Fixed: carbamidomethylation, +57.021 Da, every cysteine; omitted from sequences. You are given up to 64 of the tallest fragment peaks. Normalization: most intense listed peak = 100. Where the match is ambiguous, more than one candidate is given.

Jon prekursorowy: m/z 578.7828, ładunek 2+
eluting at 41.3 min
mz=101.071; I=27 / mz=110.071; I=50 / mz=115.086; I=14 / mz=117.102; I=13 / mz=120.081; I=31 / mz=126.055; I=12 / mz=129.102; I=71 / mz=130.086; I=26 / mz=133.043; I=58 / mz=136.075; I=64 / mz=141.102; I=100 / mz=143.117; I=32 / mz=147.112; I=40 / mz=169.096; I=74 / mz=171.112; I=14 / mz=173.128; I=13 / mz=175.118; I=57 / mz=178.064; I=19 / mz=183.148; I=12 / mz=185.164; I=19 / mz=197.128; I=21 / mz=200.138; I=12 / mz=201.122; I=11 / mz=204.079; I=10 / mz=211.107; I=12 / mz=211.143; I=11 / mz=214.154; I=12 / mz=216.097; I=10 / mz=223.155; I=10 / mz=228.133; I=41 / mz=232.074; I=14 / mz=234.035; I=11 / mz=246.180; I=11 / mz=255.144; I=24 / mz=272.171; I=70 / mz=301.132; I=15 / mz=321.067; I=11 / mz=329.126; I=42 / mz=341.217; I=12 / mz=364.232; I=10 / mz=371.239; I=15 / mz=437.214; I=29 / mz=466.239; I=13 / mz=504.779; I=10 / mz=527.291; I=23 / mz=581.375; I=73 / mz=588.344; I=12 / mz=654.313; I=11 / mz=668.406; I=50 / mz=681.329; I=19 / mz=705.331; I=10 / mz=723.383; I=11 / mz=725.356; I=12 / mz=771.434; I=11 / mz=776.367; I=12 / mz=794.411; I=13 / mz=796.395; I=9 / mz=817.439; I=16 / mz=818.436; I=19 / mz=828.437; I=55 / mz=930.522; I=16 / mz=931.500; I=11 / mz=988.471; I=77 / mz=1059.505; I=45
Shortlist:
- PACCSPIVPR, very strong
Bonds covered: 8 of 9
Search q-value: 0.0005
Taxon: Homo sapiens
Measured neutral mass: 1155.551 Da
Peptide ends: one end was not made by the enzyme
Residues whose order the peaks leave open: P6-I7
Ion assignments:
mz=101.071; I=27; ann=? / mz=110.071; I=50; ann=? / mz=115.086; I=14; ann=? / mz=117.102; I=13; ann=? / mz=120.081; I=31; ann=? / mz=126.055; I=12; ann=? / mz=129.102; I=71; ann=? / mz=130.086; I=26; ann=? / mz=133.043; I=58; ann=imm. C(cam) / mz=136.075; I=64; ann=? / mz=141.102; I=100; ann=a2+ / mz=143.117; I=32; ann=? / mz=147.112; I=40; ann=? / mz=169.096; I=74; ann=b2+ / mz=171.112; I=14; ann=? / mz=173.128; I=13; ann=? / mz=175.118; I=57; ann=y1+ / mz=178.064; I=19; ann=? / mz=183.148; I=12; ann=int PI-CO / mz=185.164; I=19; ann=? / mz=197.128; I=21; ann=int VP / mz=200.138; I=12; ann=? / mz=201.122; I=11; ann=? / mz=204.079; I=10; ann=int AC-CO / mz=211.107; I=12; ann=? / mz=211.143; I=11; ann=int PI / mz=214.154; I=12; ann=? / mz=216.097; I=10; ann=? / mz=223.155; I=10; ann=? / mz=228.133; I=41; ann=? / mz=232.074; I=14; ann=int AC / mz=234.035; I=11; ann=? / mz=246.180; I=11; ann=? / mz=255.144; I=24; ann=y2-NH3+ / mz=272.171; I=70; ann=y2+ / mz=301.132; I=15; ann=a3+ / mz=321.067; I=11; ann=int CC / mz=329.126; I=42; ann=b3+ / mz=341.217; I=12; ann=? / mz=364.232; I=10; ann=? / mz=371.239; I=15; ann=y3+ / mz=437.214; I=29; ann=? / mz=466.239; I=13; ann=? / mz=504.779; I=10; ann=? / mz=527.291; I=23; ann=? / mz=581.375; I=73; ann=y5+ / mz=588.344; I=12; ann=? / mz=654.313; I=11; ann=? / mz=668.406; I=50; ann=y6+ / mz=681.329; I=19; ann=? / mz=705.331; I=10; ann=? / mz=723.383; I=11; ann=? / mz=725.356; I=12; ann=? / mz=771.434; I=11; ann=? / mz=776.367; I=12; ann=? / mz=794.411; I=13; ann=? / mz=796.395; I=9; ann=? / mz=817.439; I=16; ann=? / mz=818.436; I=19; ann=? / mz=828.437; I=55; ann=y7+ / mz=930.522; I=16; ann=? / mz=931.500; I=11; ann=? / mz=988.471; I=77; ann=y8+ / mz=1059.505; I=45; ann=y9+

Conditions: The study's record names Mycobacterium tuberculosis and Homo sapiens. Experimental condition: extract: FASP tryptic digest. Proteins were cut into peptides with trypsin. Instrument = Q Exactive; fragmentation = HCD.